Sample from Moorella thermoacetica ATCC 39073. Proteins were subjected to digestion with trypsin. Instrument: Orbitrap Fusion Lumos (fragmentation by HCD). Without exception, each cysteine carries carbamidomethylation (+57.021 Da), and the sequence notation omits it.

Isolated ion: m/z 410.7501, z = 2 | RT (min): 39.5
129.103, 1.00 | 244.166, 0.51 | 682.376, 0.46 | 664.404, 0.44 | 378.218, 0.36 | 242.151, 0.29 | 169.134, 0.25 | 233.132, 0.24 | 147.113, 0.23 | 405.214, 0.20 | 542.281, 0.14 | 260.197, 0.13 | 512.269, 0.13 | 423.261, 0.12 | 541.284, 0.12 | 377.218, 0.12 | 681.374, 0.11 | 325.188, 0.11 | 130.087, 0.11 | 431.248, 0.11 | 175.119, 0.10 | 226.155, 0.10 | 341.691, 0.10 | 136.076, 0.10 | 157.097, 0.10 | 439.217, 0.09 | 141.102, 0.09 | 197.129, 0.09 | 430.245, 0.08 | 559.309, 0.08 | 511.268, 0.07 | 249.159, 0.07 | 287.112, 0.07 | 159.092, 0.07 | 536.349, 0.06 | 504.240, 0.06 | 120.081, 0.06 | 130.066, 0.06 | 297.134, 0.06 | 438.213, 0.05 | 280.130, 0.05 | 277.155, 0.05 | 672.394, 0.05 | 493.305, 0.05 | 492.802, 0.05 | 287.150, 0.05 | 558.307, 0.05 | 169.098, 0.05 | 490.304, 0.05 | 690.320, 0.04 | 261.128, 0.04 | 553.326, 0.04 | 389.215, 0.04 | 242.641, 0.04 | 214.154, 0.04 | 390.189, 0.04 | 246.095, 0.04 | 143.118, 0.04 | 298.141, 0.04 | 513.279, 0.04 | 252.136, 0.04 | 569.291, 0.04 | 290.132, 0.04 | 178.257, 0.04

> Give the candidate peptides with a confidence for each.
GVGALYIK (0.99)

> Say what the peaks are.
129.103 [a2+], 130.087 [y1-NH3+], 136.076 [Y immonium], 147.113 [y1+], 157.097 [b2+], 242.151 [int(GAL)], 260.197 [y2+], 405.214 [int(GALY)], 423.261 [y3+], 536.349 [y4+], 664.404 [y6+]

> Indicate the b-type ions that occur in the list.
b2.